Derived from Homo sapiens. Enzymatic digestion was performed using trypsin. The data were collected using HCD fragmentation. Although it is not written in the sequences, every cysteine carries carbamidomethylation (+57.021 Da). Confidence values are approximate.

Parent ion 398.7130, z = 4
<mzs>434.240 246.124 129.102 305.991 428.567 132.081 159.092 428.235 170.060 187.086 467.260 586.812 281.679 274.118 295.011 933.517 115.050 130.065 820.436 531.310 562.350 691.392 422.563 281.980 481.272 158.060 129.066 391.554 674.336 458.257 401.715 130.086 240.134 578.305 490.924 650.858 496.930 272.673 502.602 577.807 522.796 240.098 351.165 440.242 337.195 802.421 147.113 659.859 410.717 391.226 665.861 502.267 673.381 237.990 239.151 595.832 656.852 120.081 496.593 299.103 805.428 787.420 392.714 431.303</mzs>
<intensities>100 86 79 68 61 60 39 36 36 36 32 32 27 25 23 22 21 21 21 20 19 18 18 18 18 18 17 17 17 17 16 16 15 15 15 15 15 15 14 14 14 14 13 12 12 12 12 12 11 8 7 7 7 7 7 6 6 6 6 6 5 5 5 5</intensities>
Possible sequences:
#1 SWEQKLEEMRKK - 0.99
Chemical formula: C69H114N20O21S
Calculated mass: 1590.8188 Da
Measured neutral mass: 1590.823 Da
Stretches of unproven order: E3-Q4, R10-K11
Peak identities: y1-H2O at 129.102; y1-NH3 at 130.086; y1 at 147.113; W immonium at 159.092; a2 at 246.124; b2 at 274.118; y4++ at 281.679; y5-H2O++ at 337.195; y6-H2O++ at 401.715; y6++ at 410.717; y3 at 431.303; y10+++ at 440.242; y7-H2O++ at 458.257; y7++ at 467.260; y11+++ at 502.267; y8-NH3++ at 522.796; y8++ at 531.310; y4 at 562.350; y10-H2O++ at 650.858; y10++ at 659.859; y5-H2O at 673.381; y5 at 691.392; y6-H2O at 802.421; y6 at 820.436; y7 at 933.517